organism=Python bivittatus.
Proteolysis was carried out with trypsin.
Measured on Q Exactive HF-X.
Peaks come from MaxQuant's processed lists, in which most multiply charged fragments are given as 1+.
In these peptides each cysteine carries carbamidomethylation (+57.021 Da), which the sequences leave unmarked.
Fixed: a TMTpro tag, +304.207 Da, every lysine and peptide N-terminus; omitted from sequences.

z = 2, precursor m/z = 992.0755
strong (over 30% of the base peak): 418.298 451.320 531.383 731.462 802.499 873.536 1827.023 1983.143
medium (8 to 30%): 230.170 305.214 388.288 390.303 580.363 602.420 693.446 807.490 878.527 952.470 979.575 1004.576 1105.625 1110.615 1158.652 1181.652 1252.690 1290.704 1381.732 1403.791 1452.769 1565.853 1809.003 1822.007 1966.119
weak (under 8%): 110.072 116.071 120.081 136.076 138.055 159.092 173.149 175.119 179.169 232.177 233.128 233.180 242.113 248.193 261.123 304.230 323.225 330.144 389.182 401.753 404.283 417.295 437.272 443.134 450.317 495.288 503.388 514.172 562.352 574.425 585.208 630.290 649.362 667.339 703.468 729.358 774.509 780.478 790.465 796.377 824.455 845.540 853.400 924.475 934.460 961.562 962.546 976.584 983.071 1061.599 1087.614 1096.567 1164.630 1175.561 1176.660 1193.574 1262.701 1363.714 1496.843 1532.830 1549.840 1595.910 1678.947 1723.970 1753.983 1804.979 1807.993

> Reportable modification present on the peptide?
Negative.

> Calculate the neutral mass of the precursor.
Neutral mass = 2 × (m/z − 1.00728) = 1982.136 Da.

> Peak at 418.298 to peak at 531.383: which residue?
Gap: 113.085 | Match: leucine or isoleucine (L/I) | Residue mass: 113.084

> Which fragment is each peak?
451.320 is y1, 580.363 is y2, 693.446 is y3, 807.490 is y4, 878.527 is y5, 979.575 is y6, 1110.615 is y7, 1181.652 is y8, 1252.690 is y9, 1381.732 is y10, 1452.769 is y11, 1565.853 is y12, 418.298 is b1, 531.383 is b2, 602.420 is b3, 731.462 is b4, 802.499 is b5, 873.536 is b6, 1004.576 is b7, 1105.625 is b8, 1176.660 is b9, 1290.704 is b10, 1403.791 is b11, 1532.830 is b12, 562.352 is y2-H2O, 790.465 is y4-NH3, 961.562 is y6-H2O, 962.546 is y6-NH3, 1164.630 is y8-NH3, 1363.714 is y10-H2O, 1087.614 is b8-H2O, 1158.652 is b9-H2O, 390.303 is a1, 503.388 is a2, 574.425 is a3, 703.468 is a4, 774.509 is a5, 845.540 is a6, 976.584 is a7, 1262.701 is a10, 983.071 is p-H2O^2+, 1983.143 is p, 305.214 is tag ion

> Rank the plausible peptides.
LLAEAAMTANLEK [99%]

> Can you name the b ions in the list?
b1, b2, b3, b4, b5, b6, b7, b8, b9, b10, b11 and b12.

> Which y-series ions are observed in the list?
y1, y2, y3, y4, y5, y6, y7, y8, y9, y10, y11 and y12.